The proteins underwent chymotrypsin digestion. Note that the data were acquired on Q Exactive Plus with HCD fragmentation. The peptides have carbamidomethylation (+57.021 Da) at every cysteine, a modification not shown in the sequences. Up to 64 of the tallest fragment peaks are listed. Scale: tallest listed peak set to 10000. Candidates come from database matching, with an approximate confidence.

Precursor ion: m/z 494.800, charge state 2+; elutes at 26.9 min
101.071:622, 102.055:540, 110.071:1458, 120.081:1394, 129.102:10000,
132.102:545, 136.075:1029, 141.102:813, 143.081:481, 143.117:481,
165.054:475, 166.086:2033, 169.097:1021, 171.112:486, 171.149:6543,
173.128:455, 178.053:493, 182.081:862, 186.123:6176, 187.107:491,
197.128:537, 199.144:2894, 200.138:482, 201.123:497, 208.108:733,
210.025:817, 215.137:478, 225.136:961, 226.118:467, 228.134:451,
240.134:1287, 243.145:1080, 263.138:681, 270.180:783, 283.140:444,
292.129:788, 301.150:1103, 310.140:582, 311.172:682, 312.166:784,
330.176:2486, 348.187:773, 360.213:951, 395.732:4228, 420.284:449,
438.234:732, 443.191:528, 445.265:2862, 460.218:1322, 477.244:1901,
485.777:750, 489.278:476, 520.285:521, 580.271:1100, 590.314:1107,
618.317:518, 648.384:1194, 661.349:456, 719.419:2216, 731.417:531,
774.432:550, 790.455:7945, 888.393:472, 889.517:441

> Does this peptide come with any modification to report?
No, none to report.

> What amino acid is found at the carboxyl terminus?
Phenylalanine, written F.

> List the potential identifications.
VVAAKRTPF
Chance of being right: 0.99
Could also be: n/a

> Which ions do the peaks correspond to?
120.081 immonium F, 166.086 y1, 171.149 a2, 199.144 b2, 263.138 y2, 270.180 b3, 360.213 y6++, 395.732 y7++, 445.265 y8++, 520.285 y4, 648.384 y5, 719.419 y6, 790.455 y7, 889.517 y8